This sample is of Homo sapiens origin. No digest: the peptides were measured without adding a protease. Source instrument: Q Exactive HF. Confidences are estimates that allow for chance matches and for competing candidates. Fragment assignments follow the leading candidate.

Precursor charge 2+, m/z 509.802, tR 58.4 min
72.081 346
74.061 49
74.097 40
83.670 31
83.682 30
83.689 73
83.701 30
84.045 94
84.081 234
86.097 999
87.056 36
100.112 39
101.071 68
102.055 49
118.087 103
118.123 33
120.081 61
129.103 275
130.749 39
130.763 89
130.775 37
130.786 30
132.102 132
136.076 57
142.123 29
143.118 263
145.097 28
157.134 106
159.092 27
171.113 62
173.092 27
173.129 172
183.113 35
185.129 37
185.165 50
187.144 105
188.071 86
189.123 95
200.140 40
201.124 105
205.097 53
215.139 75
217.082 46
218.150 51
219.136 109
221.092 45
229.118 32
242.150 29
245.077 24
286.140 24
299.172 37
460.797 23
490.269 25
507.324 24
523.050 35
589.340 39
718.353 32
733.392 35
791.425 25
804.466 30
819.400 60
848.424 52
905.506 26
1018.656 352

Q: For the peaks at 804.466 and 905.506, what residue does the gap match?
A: The step is 101.040; threonine (T) has residue mass 101.048 and matches it.

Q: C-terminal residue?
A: L/I, leucine or isoleucine.

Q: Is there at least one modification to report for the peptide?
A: Yes; oxidation on M3.

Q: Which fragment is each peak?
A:
mz,ion
132.102,y1
189.123,y2
804.466,y7
905.506,y8
215.139,b2
490.269,b4
589.340,b5
171.113,y2-H2O
299.172,y3-H2O
187.144,a2
72.081,imm V
74.061,imm T
84.045,imm Q-NH3
84.081,imm K-NH3
86.097,imm L/I
101.071,imm Q

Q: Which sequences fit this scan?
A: ITM[+15.9949]KVIQGL
Estimated confidence: confident